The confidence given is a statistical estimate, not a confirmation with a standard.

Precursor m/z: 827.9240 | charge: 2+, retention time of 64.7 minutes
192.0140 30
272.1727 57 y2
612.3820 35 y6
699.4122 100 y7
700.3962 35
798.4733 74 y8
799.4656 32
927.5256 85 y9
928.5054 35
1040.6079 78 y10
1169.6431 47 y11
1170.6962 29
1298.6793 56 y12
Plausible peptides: {"GNNAEELEVSGVAIPR": "99%"}
Mass error: +0.7 ppm; Explained intensity: 77%; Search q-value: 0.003; Measured neutral mass: 1653.833 Da; Residues whose order the peaks leave open: G1-A4, G11-I14, P15-R16

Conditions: The study's record names Streptococcus pneumoniae TIGR4 and Streptococcus pneumoniae D39. The digest was prepared with trypsin. Tandem mass spectra were obtained on Q Exactive HF by means of HCD fragmentation.